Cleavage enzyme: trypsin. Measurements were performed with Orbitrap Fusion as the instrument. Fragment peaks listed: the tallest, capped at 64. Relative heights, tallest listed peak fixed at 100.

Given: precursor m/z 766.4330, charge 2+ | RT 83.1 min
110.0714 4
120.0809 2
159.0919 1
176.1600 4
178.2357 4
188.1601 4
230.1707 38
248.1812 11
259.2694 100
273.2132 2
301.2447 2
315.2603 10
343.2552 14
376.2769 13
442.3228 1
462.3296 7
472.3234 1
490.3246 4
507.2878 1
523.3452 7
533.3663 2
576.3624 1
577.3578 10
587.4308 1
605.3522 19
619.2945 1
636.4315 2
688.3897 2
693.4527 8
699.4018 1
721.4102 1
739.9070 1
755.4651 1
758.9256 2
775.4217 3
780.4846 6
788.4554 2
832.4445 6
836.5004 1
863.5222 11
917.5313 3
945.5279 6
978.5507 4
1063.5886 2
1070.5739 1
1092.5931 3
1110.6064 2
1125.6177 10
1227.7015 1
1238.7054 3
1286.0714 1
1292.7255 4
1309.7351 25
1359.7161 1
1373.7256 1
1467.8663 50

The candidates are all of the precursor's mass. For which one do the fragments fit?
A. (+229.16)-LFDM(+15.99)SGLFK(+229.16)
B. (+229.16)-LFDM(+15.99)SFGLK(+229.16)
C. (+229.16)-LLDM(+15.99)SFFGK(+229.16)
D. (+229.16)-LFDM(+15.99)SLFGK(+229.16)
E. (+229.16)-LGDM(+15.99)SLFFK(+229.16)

(+229.16)-LFDM(+15.99)SGLFK(+229.16), labeled A.

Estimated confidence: 0.99
Annotated peaks: whole tag at 230.1707; b3+ at 605.3522; b1+ at 343.2552; y1+ at 376.2769; y6-CH4SO+ at 863.5222; a1+ at 315.2603; y8-CH4SO+ at 1125.6177; a3+ at 577.3578; y4+ at 693.4527; a2+ at 462.3296; y2+ at 523.3452; b6-CH4SO+ at 832.4445; b7-CH4SO+ at 945.5279; y5+ at 780.4846; y7-CH4SO+ at 978.5507; b2+ at 490.3246; b8-CH4SO+ at 1092.5931; b5-CH4SO+ at 775.4217; y3+ at 636.4315; b4-CH4SO+ at 688.3897; F immonium at 120.0809